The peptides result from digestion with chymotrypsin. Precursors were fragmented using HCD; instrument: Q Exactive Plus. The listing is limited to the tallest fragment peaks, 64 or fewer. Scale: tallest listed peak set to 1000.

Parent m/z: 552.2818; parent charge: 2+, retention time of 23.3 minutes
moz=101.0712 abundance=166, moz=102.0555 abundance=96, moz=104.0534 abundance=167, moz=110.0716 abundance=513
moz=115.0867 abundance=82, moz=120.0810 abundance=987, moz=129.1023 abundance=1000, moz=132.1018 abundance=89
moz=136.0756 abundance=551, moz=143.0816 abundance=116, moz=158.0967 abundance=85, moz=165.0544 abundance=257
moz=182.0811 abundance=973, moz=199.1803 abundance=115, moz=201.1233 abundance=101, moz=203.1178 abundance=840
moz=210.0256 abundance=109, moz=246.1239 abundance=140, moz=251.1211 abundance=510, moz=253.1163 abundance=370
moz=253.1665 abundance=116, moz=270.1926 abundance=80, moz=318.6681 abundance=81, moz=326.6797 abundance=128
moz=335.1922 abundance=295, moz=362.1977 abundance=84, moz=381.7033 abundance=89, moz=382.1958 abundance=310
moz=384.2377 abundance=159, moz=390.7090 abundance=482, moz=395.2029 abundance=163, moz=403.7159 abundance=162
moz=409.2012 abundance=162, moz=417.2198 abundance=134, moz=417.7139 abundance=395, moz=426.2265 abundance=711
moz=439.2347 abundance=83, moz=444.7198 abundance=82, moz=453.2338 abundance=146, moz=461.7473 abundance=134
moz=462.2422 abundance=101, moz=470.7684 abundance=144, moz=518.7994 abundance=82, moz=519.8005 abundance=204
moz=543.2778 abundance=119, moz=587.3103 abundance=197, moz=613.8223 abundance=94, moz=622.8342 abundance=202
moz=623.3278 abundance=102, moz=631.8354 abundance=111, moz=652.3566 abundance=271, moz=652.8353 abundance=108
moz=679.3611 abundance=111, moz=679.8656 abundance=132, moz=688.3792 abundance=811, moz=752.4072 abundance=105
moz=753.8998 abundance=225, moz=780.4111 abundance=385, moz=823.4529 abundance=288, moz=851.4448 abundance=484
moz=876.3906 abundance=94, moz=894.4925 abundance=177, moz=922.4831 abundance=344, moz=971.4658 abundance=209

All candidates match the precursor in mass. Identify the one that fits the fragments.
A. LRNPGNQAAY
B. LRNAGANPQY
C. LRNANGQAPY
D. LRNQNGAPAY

A.

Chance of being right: 99%
Matched peaks: {"182.08": "y1", "426.23": "b8++", "136.08": "imm(Y)", "851.44": "b8", "390.71": "b7++", "417.71": "b8-NH3++", "780.41": "b7", "253.12": "y2", "922.48": "b9", "382.20": "b7-NH3++", "823.45": "a8", "652.36": "b6", "894.49": "a9", "101.07": "imm(Q)", "384.24": "b3", "453.23": "b9-NH3++", "417.22": "b8-H2O++", "461.75": "b9++", "326.68": "b6++", "543.28": "p-H2O++", "253.17": "b2-NH3", "381.70": "b7-H2O++", "270.19": "b2"}